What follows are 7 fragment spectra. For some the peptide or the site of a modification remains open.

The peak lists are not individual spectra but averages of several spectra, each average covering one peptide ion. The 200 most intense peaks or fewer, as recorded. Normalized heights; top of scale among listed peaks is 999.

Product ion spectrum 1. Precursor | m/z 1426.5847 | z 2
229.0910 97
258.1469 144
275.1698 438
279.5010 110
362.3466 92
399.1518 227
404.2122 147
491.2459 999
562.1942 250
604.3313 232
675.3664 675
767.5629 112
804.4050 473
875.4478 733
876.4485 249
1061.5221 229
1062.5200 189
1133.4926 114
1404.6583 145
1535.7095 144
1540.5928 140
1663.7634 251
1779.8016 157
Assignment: SDMNNPADDNN[Deamidated]GAMDDLWAEALSEQK
Est. probability: 75%
Next best: SDMNNPADDN[Deamidated]NGAMDDLWAEALSEQK (10%)
Localization is not certain.
Protein match: Flagellar motor switch protein FliN (fliN, P15070)
Peaks accounted for (best match): y2 at 275.1698; y3 at 404.2122; y4 at 491.2459; y5 at 604.3313; y6 at 675.3664; y7 at 804.4050; y8 at 875.4478; y9 at 1061.5221; y12 at 1404.6583; y13 at 1535.7095; y15 at 1663.7634; b5 at 562.1942; y2-NH3 at 258.1469; int(NN) at 229.0910; int(PADD) at 399.1518; y8 iso1 at 876.4485; y9 iso1 at 1062.5200

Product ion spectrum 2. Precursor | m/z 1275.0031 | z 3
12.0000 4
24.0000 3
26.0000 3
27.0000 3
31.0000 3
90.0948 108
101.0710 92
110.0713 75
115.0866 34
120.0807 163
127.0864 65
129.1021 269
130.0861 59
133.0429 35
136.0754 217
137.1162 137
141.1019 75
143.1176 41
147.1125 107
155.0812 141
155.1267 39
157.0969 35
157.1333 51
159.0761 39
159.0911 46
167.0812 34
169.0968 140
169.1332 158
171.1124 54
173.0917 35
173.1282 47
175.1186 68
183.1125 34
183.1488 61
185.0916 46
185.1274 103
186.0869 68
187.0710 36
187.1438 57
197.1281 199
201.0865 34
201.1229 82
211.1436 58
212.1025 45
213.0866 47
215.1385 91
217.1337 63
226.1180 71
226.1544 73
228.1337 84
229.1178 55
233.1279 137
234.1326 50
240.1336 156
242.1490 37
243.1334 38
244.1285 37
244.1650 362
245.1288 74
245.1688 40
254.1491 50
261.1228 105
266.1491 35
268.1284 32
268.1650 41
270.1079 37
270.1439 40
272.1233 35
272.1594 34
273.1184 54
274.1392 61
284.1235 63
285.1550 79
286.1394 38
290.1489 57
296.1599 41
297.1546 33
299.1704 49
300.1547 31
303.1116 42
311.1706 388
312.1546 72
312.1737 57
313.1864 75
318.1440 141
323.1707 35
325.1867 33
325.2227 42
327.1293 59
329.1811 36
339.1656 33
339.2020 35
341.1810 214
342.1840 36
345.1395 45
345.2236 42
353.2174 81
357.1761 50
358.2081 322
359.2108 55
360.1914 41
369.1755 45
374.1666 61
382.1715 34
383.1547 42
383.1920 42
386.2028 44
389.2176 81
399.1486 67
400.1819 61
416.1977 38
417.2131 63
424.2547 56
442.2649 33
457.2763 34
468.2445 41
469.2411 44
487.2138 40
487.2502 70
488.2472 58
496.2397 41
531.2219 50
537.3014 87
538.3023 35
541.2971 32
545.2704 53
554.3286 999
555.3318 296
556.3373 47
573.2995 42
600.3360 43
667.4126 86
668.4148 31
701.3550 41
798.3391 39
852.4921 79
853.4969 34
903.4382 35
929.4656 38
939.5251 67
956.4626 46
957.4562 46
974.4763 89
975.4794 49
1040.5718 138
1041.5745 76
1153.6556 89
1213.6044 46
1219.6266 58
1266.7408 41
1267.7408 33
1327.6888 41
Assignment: [Acetyl]-SKTIATENAPAAIGPYVQGVDLGNM[Oxidation]IITSGQIPVNPK
Est. probability: 90%
Next best: nothing close
Modifications: acetylation on the N-terminus and oxidation on M25
Protein match: 2-iminobutanoate/2-iminopropanoate deaminase (ridA, P0AF93)
Peaks accounted for: y1 at 147.1125; y2 at 244.1650; y3 at 358.2081; y4 at 457.2763; y5 at 554.3286; y6 at 667.4126; y8 at 852.4921; y9 at 939.5251; y10 at 1040.5718; y11 at 1153.6556; y12 at 1266.7408; b5 2+ at 272.1594; y1-H2O at 129.1021; y1-NH3 at 130.0861; y2-H2O at 226.1544; y5-NH3 at 537.3014; b2-H2O at 240.1336; b3-H2O at 341.1810; int(AIG) at 242.1490; int(IGP) at 268.1650; int(GVD) at 272.1233; int(SGQ) at 273.1184; int(VQG) at 285.1550; int(DLG) at 286.1394; int(GQI) at 299.1704; int(PVN) at 311.1706; int(AAIG) at 313.1864; int(GPY) at 318.1440; int(TEN-H2O) at 327.1293; int(QIP) at 339.2020; int(TEN) at 345.1395; int(PAAI) at 353.2174; int(PYV) at 360.1914; int(TSGQ) at 374.1666; int(SGQI) at 386.2028; int(QGVD) at 400.1819; int(GPYV) at 417.2131; int(IPVN) at 424.2547; int(PYVQ) at 488.2472; int(PYVQG) at 545.2704; immonium Q at 101.0710; immonium Y at 136.0754; y2 iso1 at 245.1688; int(PVN) iso1 at 312.1737; b3-H2O iso1 at 342.1840; y3 iso1 at 359.2108; y5-NH3 iso1 at 538.3023; y5 iso1 at 555.3318; y5 iso2 at 556.3373; y6 iso1 at 668.4148; y8 iso1 at 853.4969; y10 iso1 at 1041.5745; y12 iso1 at 1267.7408

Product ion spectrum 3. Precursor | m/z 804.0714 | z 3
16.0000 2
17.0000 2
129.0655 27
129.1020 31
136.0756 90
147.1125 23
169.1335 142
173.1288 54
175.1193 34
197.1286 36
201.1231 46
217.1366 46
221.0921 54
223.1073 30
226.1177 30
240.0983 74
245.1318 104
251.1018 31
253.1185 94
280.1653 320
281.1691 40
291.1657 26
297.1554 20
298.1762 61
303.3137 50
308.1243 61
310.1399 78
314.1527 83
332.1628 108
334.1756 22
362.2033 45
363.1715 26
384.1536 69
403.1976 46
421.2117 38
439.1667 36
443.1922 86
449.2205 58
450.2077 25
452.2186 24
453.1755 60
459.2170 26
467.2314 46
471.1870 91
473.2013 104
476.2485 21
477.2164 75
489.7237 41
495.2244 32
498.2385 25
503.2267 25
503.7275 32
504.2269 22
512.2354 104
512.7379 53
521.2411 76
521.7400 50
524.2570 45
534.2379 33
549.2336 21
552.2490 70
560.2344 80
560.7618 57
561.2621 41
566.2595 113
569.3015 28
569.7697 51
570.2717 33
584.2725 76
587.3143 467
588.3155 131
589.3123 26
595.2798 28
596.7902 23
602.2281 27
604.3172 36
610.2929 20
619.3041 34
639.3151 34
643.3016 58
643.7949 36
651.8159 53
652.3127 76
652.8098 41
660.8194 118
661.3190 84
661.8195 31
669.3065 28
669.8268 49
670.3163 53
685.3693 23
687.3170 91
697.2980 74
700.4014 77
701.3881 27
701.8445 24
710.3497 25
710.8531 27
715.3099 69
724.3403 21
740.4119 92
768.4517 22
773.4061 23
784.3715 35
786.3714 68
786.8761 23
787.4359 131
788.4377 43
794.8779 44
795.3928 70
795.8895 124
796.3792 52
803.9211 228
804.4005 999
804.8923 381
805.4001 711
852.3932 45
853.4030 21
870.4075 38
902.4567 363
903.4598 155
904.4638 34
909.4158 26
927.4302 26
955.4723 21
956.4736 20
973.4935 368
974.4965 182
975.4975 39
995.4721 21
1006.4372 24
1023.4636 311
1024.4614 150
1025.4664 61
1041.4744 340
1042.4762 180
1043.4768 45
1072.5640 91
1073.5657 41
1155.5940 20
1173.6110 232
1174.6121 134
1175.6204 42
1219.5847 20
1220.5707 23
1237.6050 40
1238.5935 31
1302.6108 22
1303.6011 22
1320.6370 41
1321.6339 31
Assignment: [Acetyl]-SQTVHFQGNPVTVAN[Deamidated]SIPQAGSK
Est. probability: 99%
Next best: nothing close
Modifications: acetylation on the N-terminus and deamidation on N15
Protein match: Thiol peroxidase (tpx, P0A862)
Peaks accounted for: y1 at 147.1125; y3 at 291.1657; y4 at 362.2033; y6 at 587.3143; y7 at 700.4014; y8 at 787.4359; y9 at 902.4567; y10 at 973.4935; y11 at 1072.5640; y12 at 1173.6110; y14 2+ at 685.3693; b5 at 595.2798; b7 at 870.4075; b8 at 927.4302; b9 at 1041.4744; b9 2+ at 521.2411; b10 2+ at 569.7697; b11 at 1237.6050; b11 2+ at 619.3041; b12 2+ at 669.8268; y1-H2O at 129.1020; y6-H2O at 569.3015; y12-H2O at 1155.5940; b2-H2O at 240.0983; b6-H2O at 724.3403; b6-NH3 2+ at 363.1715; b7-H2O at 852.3932; b8-H2O at 909.4158; b9-H2O at 1023.4636; b9-H2O 2+ at 512.2354; b10-H2O 2+ at 560.7618; b11-H2O at 1219.5847; b11-NH3 at 1220.5707; b11-H2O 2+ at 610.2929; b12-H2O at 1320.6370; b12-H2O 2+ at 660.8194; b13-H2O 2+ at 710.3497; b13-NH3 2+ at 710.8531; int(AG) at 129.0655; int(PV-CO) at 169.1335; int(TV-CO) at 173.1288; int(PV) at 197.1286; int(TV) at 201.1231; int(PQ) at 226.1177; int(PVT-H2O) at 280.1653; int(PQA) at 297.1554; int(PVT) at 298.1762; int(PVT-H2O) iso1 at 281.1691; b9-H2O 2+ iso1 at 512.7379; b9 2+ iso1 at 521.7400; b10-H2O 2+ iso1 at 561.2621; b10 2+ iso1 at 570.2717; y6 iso1 at 588.3155; y6 iso2 at 589.3123; b12-H2O 2+ iso1 at 661.3190; b12-H2O 2+ iso2 at 661.8195; y8 iso1 at 788.4377; b7-H2O iso1 at 853.4030; y9 iso1 at 903.4598; y9 iso2 at 904.4638; y10 iso1 at 974.4965; y10 iso2 at 975.4975; b9-H2O iso1 at 1024.4614; b9-H2O iso2 at 1025.4664; b9 iso1 at 1042.4762; b9 iso2 at 1043.4768; y11 iso1 at 1073.5657; y12 iso1 at 1174.6121; y12 iso2 at 1175.6204; b11 iso1 at 1238.5935; b12-H2O iso1 at 1321.6339

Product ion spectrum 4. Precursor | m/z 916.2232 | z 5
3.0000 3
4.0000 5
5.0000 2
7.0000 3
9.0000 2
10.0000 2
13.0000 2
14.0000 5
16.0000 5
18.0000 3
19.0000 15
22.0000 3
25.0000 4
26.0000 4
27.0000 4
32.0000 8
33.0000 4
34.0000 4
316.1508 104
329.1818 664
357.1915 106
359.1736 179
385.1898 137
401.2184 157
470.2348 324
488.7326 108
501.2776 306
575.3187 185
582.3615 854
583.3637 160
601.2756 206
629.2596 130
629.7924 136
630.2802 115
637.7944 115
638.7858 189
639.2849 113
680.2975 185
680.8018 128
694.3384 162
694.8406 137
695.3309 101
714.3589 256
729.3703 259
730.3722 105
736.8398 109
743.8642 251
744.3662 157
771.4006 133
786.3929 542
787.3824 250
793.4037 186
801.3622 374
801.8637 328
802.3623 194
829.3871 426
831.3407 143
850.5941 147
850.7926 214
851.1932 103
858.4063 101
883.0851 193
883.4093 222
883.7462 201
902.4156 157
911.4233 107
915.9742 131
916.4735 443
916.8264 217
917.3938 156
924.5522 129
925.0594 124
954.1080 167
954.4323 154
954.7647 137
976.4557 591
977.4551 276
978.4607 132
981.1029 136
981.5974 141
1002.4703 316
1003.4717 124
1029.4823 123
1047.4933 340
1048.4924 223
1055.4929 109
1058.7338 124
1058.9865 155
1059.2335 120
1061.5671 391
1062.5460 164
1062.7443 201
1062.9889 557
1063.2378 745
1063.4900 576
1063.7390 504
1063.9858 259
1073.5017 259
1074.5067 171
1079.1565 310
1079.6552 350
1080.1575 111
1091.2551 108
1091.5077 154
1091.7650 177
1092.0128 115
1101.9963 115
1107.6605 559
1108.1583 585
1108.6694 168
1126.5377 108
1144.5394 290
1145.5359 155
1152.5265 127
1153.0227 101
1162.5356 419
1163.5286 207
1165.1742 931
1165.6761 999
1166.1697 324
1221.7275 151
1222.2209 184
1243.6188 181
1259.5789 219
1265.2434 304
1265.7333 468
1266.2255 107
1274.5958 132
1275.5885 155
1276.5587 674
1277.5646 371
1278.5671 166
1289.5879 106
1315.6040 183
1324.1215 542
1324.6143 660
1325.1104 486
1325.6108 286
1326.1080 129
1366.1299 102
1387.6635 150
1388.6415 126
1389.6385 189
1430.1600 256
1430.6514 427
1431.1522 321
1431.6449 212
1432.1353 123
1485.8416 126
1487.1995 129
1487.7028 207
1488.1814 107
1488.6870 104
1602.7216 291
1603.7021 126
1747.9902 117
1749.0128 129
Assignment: SQ[Deamidated]LPGMVEDAMKGDIDLEPFVTHTMSLDEINDAFDLMHEGK
Est. probability: 90%
Next best: nothing close
Modifications: deamidation on Q2
Protein match: S-(hydroxymethyl)glutathione dehydrogenase (frmA, P25437)
Peaks accounted for: y4 at 470.2348; y5 at 601.2756; y7 at 829.3871; y8 at 976.4557; y8 2+ at 488.7326; y9 at 1047.4933; y10 at 1162.5356; y11 at 1276.5587; y11 2+ at 638.7858; y12 at 1389.6385; y12 2+ at 695.3309; y19 2+ at 1101.9963; y20 2+ at 1152.5265; y22 2+ at 1275.5885; y23 2+ at 1324.1215; y23 3+ at 883.0851; y24 2+ at 1388.6415; b7 at 714.3589; b10 at 1029.4823; b15 2+ at 787.3824; y3-NH3 at 316.1508; y10-H2O at 1144.5394; y11-H2O 2+ at 629.7924; y11-NH3 2+ at 630.2802; y23-NH3 2+ at 1315.6040; int(PGMV) at 385.1898; int(PGMVED) at 629.2596; y11 2+ iso1 at 639.2849; y23 3+ iso1 at 883.4093; y23 3+ iso2 at 883.7462; y8 iso1 at 977.4551; y8 iso2 at 978.4607; y9 iso1 at 1048.4924; y10-H2O iso1 at 1145.5359; y20 2+ iso1 at 1153.0227; y10 iso1 at 1163.5286; y11 iso1 at 1277.5646; y11 iso2 at 1278.5671; y23 2+ iso1 at 1324.6143; y23 2+ iso2 at 1325.1104; y23 2+ iso3 at 1325.6108

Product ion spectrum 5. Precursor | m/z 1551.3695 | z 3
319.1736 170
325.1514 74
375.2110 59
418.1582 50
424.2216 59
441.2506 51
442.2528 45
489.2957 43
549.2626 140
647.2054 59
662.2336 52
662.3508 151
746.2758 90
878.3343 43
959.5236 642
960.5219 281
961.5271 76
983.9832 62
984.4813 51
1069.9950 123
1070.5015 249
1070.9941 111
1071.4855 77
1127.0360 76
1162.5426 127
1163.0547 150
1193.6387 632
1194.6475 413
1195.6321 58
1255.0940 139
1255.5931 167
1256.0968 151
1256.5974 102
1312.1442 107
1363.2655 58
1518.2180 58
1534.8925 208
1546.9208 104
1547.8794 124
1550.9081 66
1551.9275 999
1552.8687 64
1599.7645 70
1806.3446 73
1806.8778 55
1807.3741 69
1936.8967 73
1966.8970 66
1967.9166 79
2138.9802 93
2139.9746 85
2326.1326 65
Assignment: SQSDC[Carbamidomethyl]SVNYGLNEYAN[Deamidated]NIIWAIGDAC[Carbamidomethyl]EENGLPHPTVITESGR
Est. probability: 35%
Next best: SQSDC[Carbamidomethyl]SVNYGLNEYANN[Deamidated]IIWAIGDAC[Carbamidomethyl]EENGLPHPTVITESGR (35%); SQSDC[Carbamidomethyl]SVNYGLNEYANNIIWAIGDAC[Carbamidomethyl]EEN[Deamidated]GLPHPTVITESGR (10%)
Localization is not certain.
Protein match: Biosynthetic arginine decarboxylase (speA, P21170)
Peaks accounted for (best match): y3 at 319.1736; y5 at 549.2626; y6 at 662.3508; y9 at 959.5236; y11 at 1193.6387; y18 2+ at 983.9832; y20 at 2138.9802; y20 2+ at 1069.9950; y23 2+ at 1255.0940; y28 2+ at 1518.2180; y29 2+ at 1599.7645; y33 2+ at 1806.3446; b4 at 418.1582; b8 at 878.3343; b6-H2O at 647.2054; b7-H2O at 746.2758; y9 iso1 at 960.5219; y9 iso2 at 961.5271; y18 2+ iso1 at 984.4813; y20 2+ iso1 at 1070.5015; y20 2+ iso2 at 1070.9941; y20 2+ iso3 at 1071.4855; y11 iso1 at 1194.6475; y11 iso2 at 1195.6321; y23 2+ iso1 at 1255.5931; y23 2+ iso2 at 1256.0968; y23 2+ iso3 at 1256.5974; y20 iso1 at 2139.9746

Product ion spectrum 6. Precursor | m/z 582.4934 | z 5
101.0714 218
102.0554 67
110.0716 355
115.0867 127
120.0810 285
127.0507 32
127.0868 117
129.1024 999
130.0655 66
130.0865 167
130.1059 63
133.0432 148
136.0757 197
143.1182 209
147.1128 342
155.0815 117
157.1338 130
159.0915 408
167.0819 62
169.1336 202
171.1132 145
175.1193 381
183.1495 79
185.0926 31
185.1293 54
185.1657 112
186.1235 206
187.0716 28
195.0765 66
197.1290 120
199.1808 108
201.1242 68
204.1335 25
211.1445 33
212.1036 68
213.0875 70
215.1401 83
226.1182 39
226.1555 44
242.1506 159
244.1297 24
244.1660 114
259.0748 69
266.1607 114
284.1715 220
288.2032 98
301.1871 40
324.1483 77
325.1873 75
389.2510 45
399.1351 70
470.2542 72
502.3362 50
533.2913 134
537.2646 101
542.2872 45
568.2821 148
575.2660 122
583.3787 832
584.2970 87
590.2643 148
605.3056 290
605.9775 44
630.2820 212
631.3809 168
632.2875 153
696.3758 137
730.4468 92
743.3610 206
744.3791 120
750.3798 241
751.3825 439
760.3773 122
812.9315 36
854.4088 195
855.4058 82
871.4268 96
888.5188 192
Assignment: RM[Oxidation]EAAGKPTN[Deamidated]KPNLVC[Carbamidomethyl]GPVQIC[Carbamidomethyl]WHK
Est. probability: 80%
Next best: RM[Oxidation]EAAGKPTNKPN[Deamidated]LVC[Carbamidomethyl]GPVQIC[Carbamidomethyl]WHK (15%)
Localization is not certain.
Peaks accounted for (best match): y1 at 147.1128; y2 at 284.1715; y3 at 470.2542; y4 at 630.2820; y5 at 743.3610; y6 at 871.4268; y14 2+ at 854.4088; b5 at 575.2660; b6 at 632.2875; b7 at 760.3773; b10 2+ at 537.2646; b15 2+ at 812.9315; b15 3+ at 542.2872; y1-H2O at 129.1024; y1-NH3 at 130.0865; y2-H2O at 266.1607; b6-CH4SO at 568.2821; b7-CH4SO at 696.3758; int(PNL) at 325.1873; immonium Q at 101.0714; immonium E at 102.0554; immonium H at 110.0716; immonium C(cam) at 133.0432; immonium W at 159.0915; y1-H2O iso1 at 130.1059

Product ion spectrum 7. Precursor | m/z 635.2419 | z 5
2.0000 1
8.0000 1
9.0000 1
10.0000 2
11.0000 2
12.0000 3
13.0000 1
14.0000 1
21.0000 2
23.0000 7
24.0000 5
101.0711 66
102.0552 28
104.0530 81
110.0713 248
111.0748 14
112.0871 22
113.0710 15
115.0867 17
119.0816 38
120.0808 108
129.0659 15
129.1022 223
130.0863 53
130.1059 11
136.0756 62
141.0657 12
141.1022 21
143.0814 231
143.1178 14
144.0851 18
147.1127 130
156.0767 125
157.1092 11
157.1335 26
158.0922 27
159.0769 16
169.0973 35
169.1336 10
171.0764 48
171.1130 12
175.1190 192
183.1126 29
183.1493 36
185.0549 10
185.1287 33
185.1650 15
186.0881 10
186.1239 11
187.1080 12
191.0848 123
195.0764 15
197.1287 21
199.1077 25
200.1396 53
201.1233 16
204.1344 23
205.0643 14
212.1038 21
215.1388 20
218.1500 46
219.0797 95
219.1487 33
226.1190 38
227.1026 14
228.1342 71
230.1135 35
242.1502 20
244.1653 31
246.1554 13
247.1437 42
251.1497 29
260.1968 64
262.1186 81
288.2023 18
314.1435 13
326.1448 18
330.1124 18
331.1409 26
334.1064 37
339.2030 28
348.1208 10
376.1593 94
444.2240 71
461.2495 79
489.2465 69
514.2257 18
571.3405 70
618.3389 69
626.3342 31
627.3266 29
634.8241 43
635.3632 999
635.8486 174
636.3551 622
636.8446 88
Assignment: SMDMTQPEGEHSAHEGMEGMDM[Oxidation]SHAESAH
Est. probability: 25%
Next best: SMDMTQPEGEHSAHEGMEGM[Oxidation]DMSHAESAH (20%); SMDMTQPEGEHSAHEGM[Oxidation]EGMDMSHAESAH (10%); SMDM[Oxidation]TQPEGEHSAHEGMEGMDMSHAESAH (5%)
Localization is not certain.
Peaks accounted for (best match): y1 at 156.0767; y3 at 314.1435; y5 at 514.2257; y6 2+ at 326.1448; b2 at 219.0797; b3 at 334.1064; a2 at 191.0848; int(DMT-H2O) at 330.1124; int(DMT) at 348.1208; immonium Q at 101.0711; immonium E at 102.0552; immonium M at 104.0530; immonium H at 110.0713; immonium H iso1 at 111.0748

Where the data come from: The sample was taken from Escherichia coli. Fragmentation by HCD.